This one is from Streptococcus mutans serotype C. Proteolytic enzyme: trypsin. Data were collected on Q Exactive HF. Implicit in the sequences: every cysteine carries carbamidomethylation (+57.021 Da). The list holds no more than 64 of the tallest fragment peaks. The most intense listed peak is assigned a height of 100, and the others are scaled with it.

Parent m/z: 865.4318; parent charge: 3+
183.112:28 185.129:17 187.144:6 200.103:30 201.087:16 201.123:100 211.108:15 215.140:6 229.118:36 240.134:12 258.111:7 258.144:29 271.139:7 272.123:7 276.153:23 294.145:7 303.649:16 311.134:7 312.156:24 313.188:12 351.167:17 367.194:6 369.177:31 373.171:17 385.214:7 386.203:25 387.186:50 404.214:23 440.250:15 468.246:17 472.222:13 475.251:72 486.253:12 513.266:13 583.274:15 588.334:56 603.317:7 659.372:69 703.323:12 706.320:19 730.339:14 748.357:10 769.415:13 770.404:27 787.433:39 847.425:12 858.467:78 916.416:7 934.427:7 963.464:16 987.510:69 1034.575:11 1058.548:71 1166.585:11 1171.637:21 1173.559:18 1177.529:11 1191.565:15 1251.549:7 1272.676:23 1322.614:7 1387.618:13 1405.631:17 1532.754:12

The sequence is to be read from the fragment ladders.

Precursor: m/z 865.4318; charge: 3+; neutral mass: 2593.274 Da.

Here is the y series, read from the C-terminus and starting from water plus a proton (19.018):
y2 276.153: +257.135 = a gap consistent with A + W, or E + K, or R + T
y3 404.214: +128.061 = Q
y4 475.251: +71.037 = A
y5 588.334: +113.083 = L/I
y6 659.372: +71.038 = A
y7 787.433: +128.061 = Q
y8 858.467: +71.034 = A
y9 987.510: +129.043 = E
y10 1058.548: +71.038 = A
y11 1171.637: +113.089 = L/I
y12 1272.676: +101.039 = T
y14 1532.754: +260.078 = a gap consistent with E + M
Difference between MH+ and the last y ion: 1061.53 = a stretch of undetermined residues

Stepping through the b ions from the N-terminus, beginning from a proton (1.007):
b2 229.118: +228.111 = a gap consistent with D + L/I, or E + V, or M + P
b4 387.186: +158.068 = a gap consistent with A + S, or G + T
b5 486.253: +99.067 = V
b7 748.357: +262.104 = a gap consistent with D + F
b8 934.427: +186.070 = W
b10 1191.565: +257.138 = a gap consistent with E + K, or R + T
b11 1322.614: +131.049 = M

Given the precursor mass, the b ion at 934.427 and the y ion at 1532.754 break bonds that are 128.11 apart: K
Given the precursor mass, the b ion at 1191.565 and the y ion at 1532.754 break bonds that are 129.03 apart: E

Result: (228.111 Da)(158.068 Da)V(262.104 Da)WKEMTLAEAQALAQ(257.135 Da), incomplete where a mass is shown. L = Leu or Ile.

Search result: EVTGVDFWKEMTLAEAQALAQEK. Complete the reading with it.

228.111 = EV (calculated 228.111)
158.068 = TG (calculated 158.069)
262.104 = DF (calculated 262.095)
257.135 = EK (calculated 257.138)
The whole peptide comes to 2593.273 Da, against 2593.274 measured.

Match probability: 99%
Labelled peaks: {"internal LA": 185.129, "internal TL-CO": 187.144, "internal AQ": 200.103, "internal AE": 201.087, "a2": 201.123, "b2-H2O": 211.108, "internal TL": 215.140, "b2": 229.118, "y2-H2O": 258.144, "internal AQA": 271.139, "internal GVD": 272.123, "y2": 276.153, "b3-H2O": 312.156, "internal QAL": 313.188, "b4-H2O": 369.177, "internal TGVD": 373.171, "y7-H2O++": 385.214, "y3-H2O": 386.203, "b4": 387.186, "y3": 404.214, "b5-H2O": 468.246, "y4": 475.251, "b5": 486.253, "b6-H2O": 583.274, "y5": 588.334, "y6": 659.372, "b12-H2O++": 703.323, "b7-H2O": 730.339, "b7": 748.357, "y7-H2O": 769.415, "y7-NH3": 770.404, "y7": 787.433, "y8": 858.467, "b8-H2O": 916.416, "b8": 934.427, "y9": 987.510, "y10": 1058.548, "y11": 1171.637, "b10-H2O": 1173.559, "b10": 1191.565, "y12": 1272.676, "b11": 1322.614, "b12-H2O": 1405.631, "y14": 1532.754}